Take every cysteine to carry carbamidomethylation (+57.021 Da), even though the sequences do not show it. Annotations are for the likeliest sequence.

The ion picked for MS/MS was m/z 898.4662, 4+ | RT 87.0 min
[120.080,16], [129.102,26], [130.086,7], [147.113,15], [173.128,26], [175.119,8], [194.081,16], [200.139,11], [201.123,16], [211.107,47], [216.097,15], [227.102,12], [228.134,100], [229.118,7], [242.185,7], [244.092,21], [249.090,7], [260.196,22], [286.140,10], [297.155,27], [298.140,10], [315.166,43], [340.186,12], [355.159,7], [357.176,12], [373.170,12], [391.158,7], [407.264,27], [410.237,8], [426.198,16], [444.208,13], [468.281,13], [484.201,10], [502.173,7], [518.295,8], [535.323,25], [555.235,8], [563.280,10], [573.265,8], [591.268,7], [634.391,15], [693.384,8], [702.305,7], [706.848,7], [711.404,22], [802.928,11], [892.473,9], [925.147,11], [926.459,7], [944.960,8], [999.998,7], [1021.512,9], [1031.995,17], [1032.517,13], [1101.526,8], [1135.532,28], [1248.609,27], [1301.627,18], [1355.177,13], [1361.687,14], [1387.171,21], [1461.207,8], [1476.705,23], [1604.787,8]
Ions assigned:
y1 +K: 147.113
y2 +L: 260.196
y3 +F: 407.264
y4 +Q: 535.323
y5 +V: 634.391
y7 +EE: 892.473
y8 +E: 1021.512
y13^2: 802.928
y23^3: 925.147
b2 +VQ: 228.134
b3 +S: 315.166
y1-H2O: 129.102
y1-NH3: 130.086
y2-H2O: 242.185
y4-NH3: 518.295
b2-NH3: 211.107
b3-H2O: 297.155
b3-NH3: 298.140
b4-H2O: 410.237
a2: 200.139
internal SL-CO: 173.128
internal SL: 201.123
internal QS: 216.097
internal PE: 227.102
internal DI: 229.118
internal NE: 244.092
internal LGD: 286.140
internal PEL: 340.186
internal INE: 357.176
internal SLGD: 373.170
internal GDAF: 391.158
internal PELK: 468.281
internal NEEE: 502.173
internal PELKKD: 711.404
immonium F: 120.080
Ranked matches:
1. VQSLGDAFPELKKDPDM[Oxidation]VKDIINEEEVQFLK (confidence 90%)
Chemical formula: C160H256N38O53S
Bonds covered: 11 of 30
From protein: Alanine--tRNA ligase, cytoplasmic (AARS1, P49588)
Location: 354-384
Protein's organism: Homo sapiens
Precursor neutral mass: 3589.836 Da
Residues whose order the peaks leave open: V1-Q2, L4-F8, P9-V18, K19-N23

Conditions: The sample derives from Homo sapiens. Sample details: clinical group: histologically normal; time: fetal; material: liver; extract: basic reversed-phase peptide fractionation; method: basic reversed-phase fractionation, LTQ Orbitrap Elite; fraction: 33. The peptide ions were fragmented by HCD.